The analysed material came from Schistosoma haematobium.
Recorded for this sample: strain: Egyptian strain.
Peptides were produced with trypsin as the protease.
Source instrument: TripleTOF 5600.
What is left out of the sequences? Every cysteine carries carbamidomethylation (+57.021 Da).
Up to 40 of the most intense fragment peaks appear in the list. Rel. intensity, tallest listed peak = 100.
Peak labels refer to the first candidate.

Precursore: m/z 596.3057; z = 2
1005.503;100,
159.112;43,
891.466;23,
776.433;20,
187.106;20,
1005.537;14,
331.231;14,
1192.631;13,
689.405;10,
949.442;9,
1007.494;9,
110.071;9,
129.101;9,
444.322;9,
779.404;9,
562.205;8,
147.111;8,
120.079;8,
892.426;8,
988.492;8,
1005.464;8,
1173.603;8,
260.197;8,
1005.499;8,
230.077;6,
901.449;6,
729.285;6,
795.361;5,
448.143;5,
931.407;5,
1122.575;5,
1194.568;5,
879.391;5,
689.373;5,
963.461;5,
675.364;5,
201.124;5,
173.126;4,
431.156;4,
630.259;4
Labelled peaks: 147.111 = y(1), 260.197 = y(2), 331.231 = y(3), 444.322 = y(4), 689.405 = y(6), 776.433 = y(7), 891.466 = y(8), 1005.503 = y(9), 187.106 = b(2), 129.101 = y(1)-H2O, 988.492 = y(9)-NH3, 159.112 = a(2), 230.077 = internal-ND
Sequences that fit: {"SVNDSNMIALK": 0.99}
Formula: C49H86N14O18S; Calculated mass: 1190.5965 Da; Matched intensity: 60%; Bond coverage: 8 of 10; Source protein: BAR domain-containing protein (MS3_00004472, A0A922LSR2); Organism: Schistosoma haematobium; Precursor neutral mass: 1190.597 Da; Order not fixed by the main ion series: S1-V2, N6-M7